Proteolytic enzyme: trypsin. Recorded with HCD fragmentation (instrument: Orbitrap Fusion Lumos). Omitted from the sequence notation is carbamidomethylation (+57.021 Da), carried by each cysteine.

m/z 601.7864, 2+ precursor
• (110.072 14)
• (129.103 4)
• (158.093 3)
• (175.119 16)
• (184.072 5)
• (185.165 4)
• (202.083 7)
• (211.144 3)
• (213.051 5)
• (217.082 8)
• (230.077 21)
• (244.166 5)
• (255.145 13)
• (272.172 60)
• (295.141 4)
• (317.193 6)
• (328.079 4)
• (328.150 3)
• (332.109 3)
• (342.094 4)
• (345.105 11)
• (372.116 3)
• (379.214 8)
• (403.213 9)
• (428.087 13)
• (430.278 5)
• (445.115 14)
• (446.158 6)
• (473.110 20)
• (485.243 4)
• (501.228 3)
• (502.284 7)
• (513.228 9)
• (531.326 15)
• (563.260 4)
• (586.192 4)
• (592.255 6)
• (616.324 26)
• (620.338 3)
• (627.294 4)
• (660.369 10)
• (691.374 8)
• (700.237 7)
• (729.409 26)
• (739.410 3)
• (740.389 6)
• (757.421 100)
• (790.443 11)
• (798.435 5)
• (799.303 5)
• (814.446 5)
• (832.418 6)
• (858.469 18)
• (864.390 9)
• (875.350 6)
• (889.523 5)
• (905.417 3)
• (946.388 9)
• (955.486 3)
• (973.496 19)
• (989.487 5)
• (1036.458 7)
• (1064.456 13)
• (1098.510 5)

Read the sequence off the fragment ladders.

A neutral mass of 1201.558 Da follows from the precursor at m/z 601.7864 with charge 2+.

With water plus a proton (19.018) as the starting point, the y ladder from the C-terminus reads:
y1 175.119: +156.101 = R
y3 317.193: +142.074 = perhaps A + A
y4 430.278: +113.085 = L/I
y5 531.326: +101.048 = T
y6 660.369: +129.043 = E
y7 757.421: +97.052 = P
y8 858.469: +101.048 = T
y9 973.496: +115.027 = D
Delta (MH+ - last y): 229.07 = possibly D + N

With a proton (1.007) as the starting point, the b ladder from the N-terminus reads:
b2 230.077: +229.070 = possibly D + N
b3 345.105: +115.028 = D

So far the sequence reads <229.070>DTPETL<142.074>R, with masses in place of the unread parts. L is written for L/I.

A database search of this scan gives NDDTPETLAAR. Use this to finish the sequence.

The gap of 229.070 is ND, calculated 229.070.
The gap of 142.074 is AA, calculated 142.074.
Total: 1201.557 Da calculated, 1201.558 Da from the precursor.

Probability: 99%
What each peak is:
y1-NH3: 158.093
y1: 175.119
a2: 202.083
b2-NH3: 213.051
int(DT): 217.082
b2: 230.077
y3: 317.193
b3-NH3: 328.079
int(TPE): 328.150
int(DDT): 332.109
b3: 345.105
y7 2+: 379.214
y4: 430.278
y5: 531.326
y6: 660.369
y7-H2O: 739.410
y7-NH3: 740.389
y7: 757.421
y8: 858.469
y9-H2O: 955.486
y9: 973.496